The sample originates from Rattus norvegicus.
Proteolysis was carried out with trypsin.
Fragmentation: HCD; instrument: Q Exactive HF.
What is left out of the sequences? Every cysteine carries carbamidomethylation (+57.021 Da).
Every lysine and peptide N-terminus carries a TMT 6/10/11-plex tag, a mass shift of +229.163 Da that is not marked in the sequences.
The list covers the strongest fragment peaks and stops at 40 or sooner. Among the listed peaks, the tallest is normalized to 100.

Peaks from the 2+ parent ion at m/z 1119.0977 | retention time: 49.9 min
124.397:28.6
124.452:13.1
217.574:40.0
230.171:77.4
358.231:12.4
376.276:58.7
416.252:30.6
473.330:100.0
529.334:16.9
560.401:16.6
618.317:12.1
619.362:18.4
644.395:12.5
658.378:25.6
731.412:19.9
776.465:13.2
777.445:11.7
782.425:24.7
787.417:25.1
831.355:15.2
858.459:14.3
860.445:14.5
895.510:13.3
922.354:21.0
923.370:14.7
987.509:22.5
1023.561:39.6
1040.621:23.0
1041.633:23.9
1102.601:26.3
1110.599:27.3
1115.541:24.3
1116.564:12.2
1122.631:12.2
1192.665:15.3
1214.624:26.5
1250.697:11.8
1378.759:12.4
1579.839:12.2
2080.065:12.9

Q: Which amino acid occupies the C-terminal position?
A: Lysine, written K.

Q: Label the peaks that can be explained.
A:
376.276	y1
619.362	y3
782.425	y4
895.510	y5
1023.561	y7
1122.631	y8
1250.697	y9
1579.839	y12
416.252	b1
529.334	b2
658.378	b3
787.417	b4
858.459	b5
987.509	b6
1115.541	b7
1214.624	b8
1110.599	parent-NH3 2+
230.171	whole tag

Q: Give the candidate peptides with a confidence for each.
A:
- WLEEAEQVGALYNEK (confidence 99%)

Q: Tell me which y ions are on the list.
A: y1, y3, y4, y5, y7, y8, y9 and y12.